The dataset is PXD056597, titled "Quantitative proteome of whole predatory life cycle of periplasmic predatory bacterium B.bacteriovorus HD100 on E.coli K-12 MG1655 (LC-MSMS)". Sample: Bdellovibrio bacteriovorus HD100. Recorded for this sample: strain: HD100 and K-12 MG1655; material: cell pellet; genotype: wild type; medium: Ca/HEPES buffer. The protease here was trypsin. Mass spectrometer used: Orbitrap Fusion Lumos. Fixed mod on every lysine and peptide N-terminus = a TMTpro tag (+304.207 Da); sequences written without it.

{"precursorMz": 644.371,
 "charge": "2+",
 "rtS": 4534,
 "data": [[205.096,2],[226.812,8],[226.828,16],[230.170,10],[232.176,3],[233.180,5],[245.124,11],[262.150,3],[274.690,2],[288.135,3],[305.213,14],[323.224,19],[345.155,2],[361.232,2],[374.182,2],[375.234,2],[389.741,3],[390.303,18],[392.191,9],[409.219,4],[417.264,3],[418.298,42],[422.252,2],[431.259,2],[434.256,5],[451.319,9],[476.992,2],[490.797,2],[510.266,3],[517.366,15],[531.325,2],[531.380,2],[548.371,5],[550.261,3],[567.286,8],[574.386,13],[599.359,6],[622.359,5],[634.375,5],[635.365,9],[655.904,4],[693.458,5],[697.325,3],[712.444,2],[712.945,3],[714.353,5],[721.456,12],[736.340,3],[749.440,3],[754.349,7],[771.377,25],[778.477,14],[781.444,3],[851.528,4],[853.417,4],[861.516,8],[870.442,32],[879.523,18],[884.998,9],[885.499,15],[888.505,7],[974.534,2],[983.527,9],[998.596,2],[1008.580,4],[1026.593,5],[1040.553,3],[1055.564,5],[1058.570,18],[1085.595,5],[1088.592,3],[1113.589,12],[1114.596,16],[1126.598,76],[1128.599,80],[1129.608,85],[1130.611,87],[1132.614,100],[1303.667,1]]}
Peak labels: 245.124 is y2-17, 262.150 is y2, 305.213 is intact tag, 390.303 is a1, 392.191 is y3-17, 409.219 is y3, 418.298 is b1, 510.266 is y4, 517.366 is b2, 550.261 is y5-17, 567.286 is y5, 574.386 is b3, 635.365 is precursor-18^2, 693.458 is a4, 697.325 is y6-17, 714.353 is y6, 721.456 is b4, 754.349 is y7-17, 771.377 is y7, 778.477 is b5, 851.528 is a6, 853.417 is y8-17, 861.516 is b6-18, 870.442 is y8, 879.523 is b6, 998.596 is a7, 1008.580 is b7-18, 1026.593 is b7
Interpretation: LVGFGTFSR [0.99]
Modified residues: only the fixed ones
Chemical formula: C54[13C]7H95N13[15N]2O15
Calculated mass: 1286.7308 Da
Matched intensity: 31%
Bond coverage: 7 of 8
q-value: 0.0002
From protein: DNA-binding protein HU-alpha (HU-2) (hua, Q6MLB0)
Protein positions: 44-52
Organism: Bdellovibrio bacteriovorus
Precursor neutral mass: 1286.727 Da
Stretches of unproven order: S8-R9